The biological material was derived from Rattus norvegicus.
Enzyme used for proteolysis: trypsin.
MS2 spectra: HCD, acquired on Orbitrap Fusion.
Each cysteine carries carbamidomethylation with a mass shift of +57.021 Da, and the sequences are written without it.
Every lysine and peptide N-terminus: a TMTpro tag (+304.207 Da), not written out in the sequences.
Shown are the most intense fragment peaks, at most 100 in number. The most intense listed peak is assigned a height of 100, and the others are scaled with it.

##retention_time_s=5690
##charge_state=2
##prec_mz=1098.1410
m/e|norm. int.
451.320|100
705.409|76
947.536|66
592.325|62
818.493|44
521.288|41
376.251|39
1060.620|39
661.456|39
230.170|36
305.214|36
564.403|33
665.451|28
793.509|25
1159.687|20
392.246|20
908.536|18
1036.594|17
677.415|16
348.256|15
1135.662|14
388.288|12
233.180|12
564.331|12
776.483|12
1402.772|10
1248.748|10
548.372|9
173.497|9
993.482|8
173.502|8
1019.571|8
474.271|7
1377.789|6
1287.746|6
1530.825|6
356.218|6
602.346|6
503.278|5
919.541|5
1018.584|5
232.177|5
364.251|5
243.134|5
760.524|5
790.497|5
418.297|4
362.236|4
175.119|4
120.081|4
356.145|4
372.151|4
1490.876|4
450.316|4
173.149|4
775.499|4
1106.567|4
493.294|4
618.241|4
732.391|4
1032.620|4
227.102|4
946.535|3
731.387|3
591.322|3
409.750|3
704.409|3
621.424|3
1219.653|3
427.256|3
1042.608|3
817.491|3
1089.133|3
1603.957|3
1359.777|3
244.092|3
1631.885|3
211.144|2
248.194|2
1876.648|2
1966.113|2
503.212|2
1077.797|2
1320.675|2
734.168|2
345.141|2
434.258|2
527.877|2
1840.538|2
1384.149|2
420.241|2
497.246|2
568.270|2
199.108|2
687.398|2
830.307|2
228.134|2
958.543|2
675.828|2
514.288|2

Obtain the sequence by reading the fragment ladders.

A precursor at m/z 1098.1410 with charge 2+ means a neutral mass of 2194.267 Da.

The y series goes from the C-terminus, and its starting value is water plus a proton (19.018):
y1 451.320: +432.302 = K(+304.21)
y2 564.403: +113.083 = L/I
y3 665.451: +101.048 = T
y4 793.509: +128.058 = Q
y5 908.536: +115.027 = D
y6 1036.594: +128.058 = Q
y7 1135.662: +99.068 = V
y8 1248.748: +113.086 = L/I
y9 1377.789: +129.041 = E
y10 1490.876: +113.087 = L/I
y11 1603.957: +113.081 = L/I
Whole peptide (MH+) minus the last y ion: 591.32 = a gap consistent with T + W, after taking off the terminal +304.21

For the b series, read from the N-terminus and start from a proton (1.007):
b1 392.246: +391.239 = S with the terminal +304.21
b2 521.288: +129.042 = E
b3 592.325: +71.037 = A
b4 705.409: +113.084 = L/I
b5 818.493: +113.084 = L/I
b6 947.536: +129.043 = E
b7 1060.620: +113.084 = L/I
b8 1159.687: +99.067 = V
b9 1287.746: +128.059 = Q
b10 1402.772: +115.026 = D
b11 1530.825: +128.053 = Q
b12 1631.885: +101.060 = T
What is left from the last b ion to MH+ less water: 545.38 = a gap consistent with K(+304.21) + L/I

The matching peptide is SEALLELVQDQTLK; 2194.271 Da is its calculated mass. Telling L from I takes more than these masses.

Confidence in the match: 99%
Ions assigned: 451.320 is y1; 705.409 is b4; 947.536 is b6; 592.325 is b3; 818.493 is b5; 521.288 is b2; 1060.620 is b7; 305.214 is whole tag; 564.403 is y2; 665.451 is y3; 793.509 is y4; 1159.687 is b8; 392.246 is b1; 908.536 is y5; 1036.594 is y6; 677.415 is a4; 1135.662 is y7; 564.331 is a3; 776.483 is y4-NH3; 1402.772 is b10; 1248.748 is y8; 1019.571 is y6-NH3; 1377.789 is y9; 1287.746 is b9; 1530.825 is b11; 356.218 is internal LLE; 503.278 is b2-H2O; 919.541 is a6; 1018.584 is y6-H2O; 364.251 is a1; 243.134 is internal LE; 790.497 is a5; 372.151 is internal QDQ; 1490.876 is y10; 775.499 is y4-H2O; 493.294 is a2; 1032.620 is a7; 427.256 is internal EALL; 1042.608 is b7-H2O; 1089.133 is precursor-H2O++; 1603.957 is y11; 1359.777 is y9-H2O; 244.092 is internal QD; 1631.885 is b12; 345.141 is internal DQT; 687.398 is b4-H2O; 228.134 is internal VQ